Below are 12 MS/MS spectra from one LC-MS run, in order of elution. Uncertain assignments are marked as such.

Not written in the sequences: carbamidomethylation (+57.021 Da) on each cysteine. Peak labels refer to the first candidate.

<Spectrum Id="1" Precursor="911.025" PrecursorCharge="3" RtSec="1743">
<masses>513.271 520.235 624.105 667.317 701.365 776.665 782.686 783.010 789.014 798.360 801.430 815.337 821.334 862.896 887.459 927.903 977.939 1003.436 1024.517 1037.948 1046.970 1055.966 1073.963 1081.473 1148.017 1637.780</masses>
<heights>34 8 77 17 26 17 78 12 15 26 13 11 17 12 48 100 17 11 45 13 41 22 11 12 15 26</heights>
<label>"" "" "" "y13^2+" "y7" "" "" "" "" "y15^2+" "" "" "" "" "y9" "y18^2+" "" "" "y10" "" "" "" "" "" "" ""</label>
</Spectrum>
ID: ATS[Phospho]PSS[Phospho]SVSGDFDDGHHSVSTPGPSR (unlikely, 20%) or ATS[Phospho]PS[Phospho]SSVSGDFDDGHHSVSTPGPSR (unlikely, 20%) or ATS[Phospho]PSSS[Phospho]VSGDFDDGHHSVSTPGPSR (unlikely, 15%) or AT[Phospho]S[Phospho]PSSSVSGDFDDGHHSVSTPGPSR (unlikely, 10%) or another sequence or form (unlikely, 35%)
Neutral mass: 2730.053 Da

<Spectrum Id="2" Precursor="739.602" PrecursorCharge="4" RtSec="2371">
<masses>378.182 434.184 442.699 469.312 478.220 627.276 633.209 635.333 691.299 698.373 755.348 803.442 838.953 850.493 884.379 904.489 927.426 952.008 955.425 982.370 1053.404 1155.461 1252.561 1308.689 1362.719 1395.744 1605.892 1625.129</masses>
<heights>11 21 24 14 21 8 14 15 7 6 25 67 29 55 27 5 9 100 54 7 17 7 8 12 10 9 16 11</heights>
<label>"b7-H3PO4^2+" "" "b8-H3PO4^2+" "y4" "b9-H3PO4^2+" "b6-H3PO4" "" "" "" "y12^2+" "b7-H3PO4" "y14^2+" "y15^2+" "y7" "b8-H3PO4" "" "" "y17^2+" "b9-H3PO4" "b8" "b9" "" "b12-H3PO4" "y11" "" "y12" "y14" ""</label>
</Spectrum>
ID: TRQDGS[Phospho]QEAPEAPLSSELEPFHPKPK (likely, 65%) or T[Phospho]RQDGSQEAPEAPLSSELEPFHPKPK (unlikely, 25%)
Neutral mass: 2954.379 Da

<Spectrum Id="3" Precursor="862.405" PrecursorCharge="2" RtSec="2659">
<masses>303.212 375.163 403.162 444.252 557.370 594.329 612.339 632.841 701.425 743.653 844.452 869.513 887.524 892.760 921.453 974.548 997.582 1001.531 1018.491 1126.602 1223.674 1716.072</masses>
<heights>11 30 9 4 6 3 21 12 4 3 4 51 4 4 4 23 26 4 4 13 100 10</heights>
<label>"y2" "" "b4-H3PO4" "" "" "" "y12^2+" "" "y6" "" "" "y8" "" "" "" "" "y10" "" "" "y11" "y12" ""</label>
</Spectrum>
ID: [Acetyl]-AGS[Phospho]YPEGAPAVLADKR (probable, 90%)
Elemental formula: C72H115N20O27P; Neutral mass: 1722.795 Da

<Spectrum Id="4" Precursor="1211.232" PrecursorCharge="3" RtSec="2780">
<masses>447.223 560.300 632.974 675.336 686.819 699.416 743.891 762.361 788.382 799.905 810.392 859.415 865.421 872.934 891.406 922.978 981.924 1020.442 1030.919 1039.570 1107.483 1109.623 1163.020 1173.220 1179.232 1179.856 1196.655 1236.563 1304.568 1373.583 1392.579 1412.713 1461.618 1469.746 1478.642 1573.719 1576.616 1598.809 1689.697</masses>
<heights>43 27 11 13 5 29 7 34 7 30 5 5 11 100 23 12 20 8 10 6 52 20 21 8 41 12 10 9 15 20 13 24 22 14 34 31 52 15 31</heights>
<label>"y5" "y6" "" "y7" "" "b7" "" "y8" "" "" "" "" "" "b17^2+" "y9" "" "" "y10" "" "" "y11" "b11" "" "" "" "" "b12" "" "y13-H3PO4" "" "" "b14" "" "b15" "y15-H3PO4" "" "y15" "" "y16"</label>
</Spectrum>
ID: LIAASSRPNQASSEGQFVVLSSS[Phospho]QSEESDLGEGGK (possible, 45%) or LIAASSRPNQASSEGQFVVLSS[Phospho]SQSEESDLGEGGK (unlikely, 25%) or LIAASSRPNQASSEGQFVVLS[Phospho]SSQSEESDLGEGGK (unlikely, 15%)
Neutral mass: 3630.674 Da

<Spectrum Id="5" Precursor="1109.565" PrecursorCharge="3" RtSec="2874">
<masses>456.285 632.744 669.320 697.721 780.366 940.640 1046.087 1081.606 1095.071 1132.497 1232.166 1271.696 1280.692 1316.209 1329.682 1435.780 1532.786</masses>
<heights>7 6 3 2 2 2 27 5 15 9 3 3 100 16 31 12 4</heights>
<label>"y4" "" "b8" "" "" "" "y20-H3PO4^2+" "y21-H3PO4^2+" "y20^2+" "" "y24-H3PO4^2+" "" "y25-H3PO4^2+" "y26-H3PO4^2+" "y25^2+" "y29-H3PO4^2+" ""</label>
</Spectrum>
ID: ESAAPAAAPTAEAPPPSVVTRPEPQALPS[Phospho]PAIR (possible, 55%) or another sequence or form (possible, 45%)
Neutral mass: 3325.673 Da

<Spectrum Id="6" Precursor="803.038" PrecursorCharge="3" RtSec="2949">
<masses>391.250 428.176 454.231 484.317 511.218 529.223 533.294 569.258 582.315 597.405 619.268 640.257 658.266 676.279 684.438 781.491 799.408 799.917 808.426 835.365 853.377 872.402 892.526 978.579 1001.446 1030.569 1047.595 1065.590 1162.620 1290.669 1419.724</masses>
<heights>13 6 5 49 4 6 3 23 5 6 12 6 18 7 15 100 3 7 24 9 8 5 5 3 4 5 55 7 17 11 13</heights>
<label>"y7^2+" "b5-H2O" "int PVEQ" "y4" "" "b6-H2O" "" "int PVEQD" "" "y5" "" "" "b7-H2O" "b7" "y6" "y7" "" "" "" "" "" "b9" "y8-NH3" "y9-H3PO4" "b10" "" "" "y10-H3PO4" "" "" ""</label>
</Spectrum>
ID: SGTAETEPVEQDSS[Phospho]QPSLPLVR (possible, 50%) or SGTAETEPVEQDS[Phospho]SQPSLPLVR (unlikely, 35%)
Neutral mass: 2406.092 Da

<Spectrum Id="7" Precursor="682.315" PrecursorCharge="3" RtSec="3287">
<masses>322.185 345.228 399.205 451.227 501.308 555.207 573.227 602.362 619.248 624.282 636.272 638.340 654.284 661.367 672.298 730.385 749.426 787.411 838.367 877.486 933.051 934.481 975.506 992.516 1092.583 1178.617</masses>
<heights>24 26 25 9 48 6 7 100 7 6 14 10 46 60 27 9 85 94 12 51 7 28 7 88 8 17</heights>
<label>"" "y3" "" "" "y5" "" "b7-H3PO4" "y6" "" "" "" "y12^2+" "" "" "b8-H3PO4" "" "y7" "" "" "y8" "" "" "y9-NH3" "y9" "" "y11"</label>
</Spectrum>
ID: GSGSQSS[Phospho]VPSVDQFTGVGIR (unlikely, 30%) or GSGSQS[Phospho]SVPSVDQFTGVGIR (unlikely, 20%) or GSGS[Phospho]QSSVPSVDQFTGVGIR (unlikely, 20%) or GS[Phospho]GSQSSVPSVDQFTGVGIR (unlikely, 15%)
Neutral mass: 2043.923 Da

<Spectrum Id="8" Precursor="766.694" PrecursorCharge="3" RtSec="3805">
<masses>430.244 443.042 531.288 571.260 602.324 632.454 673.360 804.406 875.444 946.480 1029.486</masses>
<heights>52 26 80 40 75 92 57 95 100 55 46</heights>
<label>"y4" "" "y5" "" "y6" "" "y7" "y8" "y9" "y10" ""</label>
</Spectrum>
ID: TDTS[Phospho]PVLETAGTVAAMAATPSAR (possible, 55%) or TDTSPVLETAGT[Phospho]VAAMAATPSAR (unlikely, 10%) or TDTSPVLET[Phospho]AGTVAAMAATPSAR (unlikely, 10%) or TDT[Phospho]SPVLETAGTVAAMAATPSAR (unlikely, 10%) or another sequence or form (unlikely, 15%)
Neutral mass: 2297.060 Da

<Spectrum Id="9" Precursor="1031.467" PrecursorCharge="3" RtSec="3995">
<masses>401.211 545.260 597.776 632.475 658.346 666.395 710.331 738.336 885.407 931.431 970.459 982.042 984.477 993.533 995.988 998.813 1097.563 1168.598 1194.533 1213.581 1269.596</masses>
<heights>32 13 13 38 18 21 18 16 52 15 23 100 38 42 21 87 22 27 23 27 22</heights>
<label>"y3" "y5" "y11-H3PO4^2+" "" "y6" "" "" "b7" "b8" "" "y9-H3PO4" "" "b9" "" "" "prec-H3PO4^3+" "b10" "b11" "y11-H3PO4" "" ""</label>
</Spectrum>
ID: DSLLDGHFVLATLSDTDSHS[Phospho]QDLGSPER (likely, 75%) or DSLLDGHFVLATLSDTDS[Phospho]HSQDLGSPER (unlikely, 10%) or another sequence or form (unlikely, 15%)
Neutral mass: 3091.379 Da

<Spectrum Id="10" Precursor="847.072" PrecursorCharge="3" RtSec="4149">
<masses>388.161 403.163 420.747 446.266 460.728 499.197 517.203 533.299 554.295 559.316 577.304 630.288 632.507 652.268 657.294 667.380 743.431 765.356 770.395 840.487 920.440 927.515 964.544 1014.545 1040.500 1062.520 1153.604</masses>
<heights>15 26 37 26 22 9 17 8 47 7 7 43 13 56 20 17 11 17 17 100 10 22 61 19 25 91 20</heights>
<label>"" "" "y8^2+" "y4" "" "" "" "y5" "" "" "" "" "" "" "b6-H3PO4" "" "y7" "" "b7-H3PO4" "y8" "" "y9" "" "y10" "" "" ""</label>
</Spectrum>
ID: T[Phospho]PS[Phospho]PLVLEGTIEQSSPPLSPTTK (probable, 85%) or another sequence or form (unlikely, 15%)
Elemental formula: C105H177N25O43P2; Neutral mass: 2538.194 Da

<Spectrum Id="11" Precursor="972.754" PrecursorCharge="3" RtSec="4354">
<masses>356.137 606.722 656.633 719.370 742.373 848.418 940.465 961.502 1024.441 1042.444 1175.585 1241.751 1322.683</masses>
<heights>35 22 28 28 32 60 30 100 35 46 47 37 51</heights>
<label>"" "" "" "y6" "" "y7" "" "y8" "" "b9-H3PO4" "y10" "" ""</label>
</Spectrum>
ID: ES[Phospho]EKQQDSQPEEVM[Oxidation]DVLEMVENVK (unlikely, 30%) or ESEKQQDS[Phospho]QPEEVM[Oxidation]DVLEMVENVK (unlikely, 30%) or another sequence or form (possible, 40%)
Neutral mass: 2915.240 Da

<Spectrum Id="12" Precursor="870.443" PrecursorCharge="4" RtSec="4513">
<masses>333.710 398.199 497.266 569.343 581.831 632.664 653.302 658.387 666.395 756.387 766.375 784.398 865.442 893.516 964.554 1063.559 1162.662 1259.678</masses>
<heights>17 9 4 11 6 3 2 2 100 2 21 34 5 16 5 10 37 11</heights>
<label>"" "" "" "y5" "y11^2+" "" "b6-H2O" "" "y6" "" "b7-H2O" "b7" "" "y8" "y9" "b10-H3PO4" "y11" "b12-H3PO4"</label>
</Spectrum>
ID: HAPTYTIPLS[Phospho]PVLS[Phospho]PTLPAEAPTAQVPPSLPR (likely, 75%) or HAPTYTIPLS[Phospho]PVLSPT[Phospho]LPAEAPTAQVPPSLPR (unlikely, 10%) or another sequence or form (unlikely, 15%)
Neutral mass: 3477.743 Da

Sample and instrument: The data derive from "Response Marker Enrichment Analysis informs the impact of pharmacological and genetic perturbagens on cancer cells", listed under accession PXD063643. The analysed material came from Homo sapiens. This study builds and validates an enrichment method, Response Marker Enrichment Analysis, for inferring the effects of drugs on cancer cells from proteomics data. In this phosphoproteomics set, three acute myeloid leukaemia cell lines (P31/FUJ, MV4-11, HL-60) were treated with cytarabine for 2, 6 or 24 hours or left as controls, in triplicate, to build compound activity marker signatures. Cells lysed in urea buffer, digested with trypsin beads, desalted on C18 plus carbon tips, phosphopeptides enriched with TiO2; label-free LC-MS/MS on a Q Exactive. Sample conditions: strain: HL-60; material: acute myeloid leukaemia cell line cells; health: acute myeloid leukaemia; treatment: cytarabine; dose: 2 µM; time: 6 h; extract: phosphopeptide enrichment (TiO2). Proteins were subjected to digestion with trypsin. The mass spectrometer was Q Exactive.